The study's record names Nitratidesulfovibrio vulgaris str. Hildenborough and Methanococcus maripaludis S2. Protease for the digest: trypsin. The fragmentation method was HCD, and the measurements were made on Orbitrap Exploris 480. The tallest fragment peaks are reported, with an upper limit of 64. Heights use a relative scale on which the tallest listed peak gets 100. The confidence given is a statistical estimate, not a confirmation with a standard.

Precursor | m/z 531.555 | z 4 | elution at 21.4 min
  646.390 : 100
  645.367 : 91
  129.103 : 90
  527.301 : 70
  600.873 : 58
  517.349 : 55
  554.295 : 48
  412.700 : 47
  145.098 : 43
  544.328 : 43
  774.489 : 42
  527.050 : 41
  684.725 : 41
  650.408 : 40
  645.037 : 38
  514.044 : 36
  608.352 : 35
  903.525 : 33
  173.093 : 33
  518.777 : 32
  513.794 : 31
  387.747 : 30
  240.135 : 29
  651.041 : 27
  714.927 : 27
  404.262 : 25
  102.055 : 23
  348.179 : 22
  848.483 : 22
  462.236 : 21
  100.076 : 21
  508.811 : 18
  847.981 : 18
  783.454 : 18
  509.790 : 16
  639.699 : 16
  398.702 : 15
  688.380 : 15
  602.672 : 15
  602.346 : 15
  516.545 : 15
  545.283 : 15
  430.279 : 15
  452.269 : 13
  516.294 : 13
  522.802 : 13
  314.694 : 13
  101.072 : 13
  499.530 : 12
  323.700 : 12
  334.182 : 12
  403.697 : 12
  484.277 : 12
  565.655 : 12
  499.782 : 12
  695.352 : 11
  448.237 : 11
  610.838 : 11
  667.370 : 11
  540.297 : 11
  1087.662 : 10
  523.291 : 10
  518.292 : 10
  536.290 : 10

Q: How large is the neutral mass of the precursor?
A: Subtract 1.00728 from the m/z and multiply the result by 4: 2122.191 Da.

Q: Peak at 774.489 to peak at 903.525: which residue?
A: The spacing comes out at 129.036. That corresponds to glutamate (E), residue mass 129.043.

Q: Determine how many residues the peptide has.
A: 18 residues.

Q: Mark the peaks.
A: 404.262: y3, 517.349: y4, 646.390: y5, 323.700: y5^2, 774.489: y6, 387.747: y6^2, 903.525: y7, 452.269: y7^2, 508.811: y8^2, 1087.662: y9, 544.328: y9^2, 600.873: y10^2, 650.408: y11^2, 714.927: y12^2, 783.454: y13^2, 847.981: y14^2, 565.655: y14^3, 608.352: y15^3, 651.041: y16^3, 684.725: y17^3, 513.794: y17^4, 173.093: b2, 695.352: b6, 348.179: b6^2, 412.700: b7^2, 462.236: b8^2, 518.777: b9^2, 554.295: b10^2, 610.838: b11^2, 536.290: b14^3, 129.103: y1-H2O, 314.694: y5-H2O^2, 403.697: b7-H2O^2, 145.098: a2, 527.050: p-H2O^4, 527.301: p-NH3^4, 101.072: immonium Q, 102.055: immonium E, 514.044: y17^4 13C, 848.483: y14^2 13C

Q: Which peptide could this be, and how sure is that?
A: ATQKEHEVLAIEKELTRK
Est. probability: 99%